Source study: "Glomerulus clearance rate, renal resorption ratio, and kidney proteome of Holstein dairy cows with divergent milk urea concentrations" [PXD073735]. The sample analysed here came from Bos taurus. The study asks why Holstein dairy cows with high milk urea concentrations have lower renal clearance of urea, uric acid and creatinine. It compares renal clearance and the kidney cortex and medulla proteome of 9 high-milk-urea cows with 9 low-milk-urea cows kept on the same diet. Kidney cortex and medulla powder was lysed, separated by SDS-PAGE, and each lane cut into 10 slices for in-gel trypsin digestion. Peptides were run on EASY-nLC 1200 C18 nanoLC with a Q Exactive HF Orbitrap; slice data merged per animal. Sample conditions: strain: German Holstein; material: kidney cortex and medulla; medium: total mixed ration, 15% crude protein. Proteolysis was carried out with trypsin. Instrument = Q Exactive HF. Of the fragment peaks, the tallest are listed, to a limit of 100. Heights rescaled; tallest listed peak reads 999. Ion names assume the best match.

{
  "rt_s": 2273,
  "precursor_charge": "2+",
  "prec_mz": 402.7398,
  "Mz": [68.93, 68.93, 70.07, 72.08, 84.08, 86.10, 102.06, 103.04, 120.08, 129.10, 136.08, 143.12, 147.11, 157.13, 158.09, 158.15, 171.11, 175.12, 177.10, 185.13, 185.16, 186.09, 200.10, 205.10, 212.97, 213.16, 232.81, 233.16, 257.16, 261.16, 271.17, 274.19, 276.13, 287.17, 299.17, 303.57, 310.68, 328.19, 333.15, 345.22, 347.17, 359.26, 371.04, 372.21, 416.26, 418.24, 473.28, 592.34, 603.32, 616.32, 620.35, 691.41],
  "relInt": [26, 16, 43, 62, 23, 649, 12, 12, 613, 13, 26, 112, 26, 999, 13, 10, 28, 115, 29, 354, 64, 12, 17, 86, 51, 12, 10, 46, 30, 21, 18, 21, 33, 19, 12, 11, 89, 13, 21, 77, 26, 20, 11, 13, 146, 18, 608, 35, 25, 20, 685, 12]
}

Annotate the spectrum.
72.08 = V immonium, 86.10 = L/I immonium, 120.08 = F immonium, 143.12 = int(AV-CO), 157.13 = a2, 158.09 = y1-NH3, 171.11 = int(AV), 175.12 = y1, 177.10 = int(FG-CO), 185.13 = b2, 200.10 = int(GAA), 205.10 = int(FG), 233.16 = int(LF-CO), 257.16 = y2-NH3, 261.16 = int(LF), 274.19 = y2, 276.13 = int(FGA), 299.17 = int(GAAV), 310.68 = y6^2, 328.19 = y3-NH3, 345.22 = y3, 347.17 = int(FGAA), 416.26 = y4, 473.28 = y5, 603.32 = y6-NH3, 620.35 = y6

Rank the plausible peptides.
ALFGAAVR
Conf.: almost certain, 99%

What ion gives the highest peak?
The peak at m/z 157.13 is the ion a2, which here means the first 2 residues (AL), charge 1+, minus CO.

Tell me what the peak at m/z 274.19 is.
The signal at m/z 274.19 corresponds to y2, namely the last 2 residues (VR), charge 1+.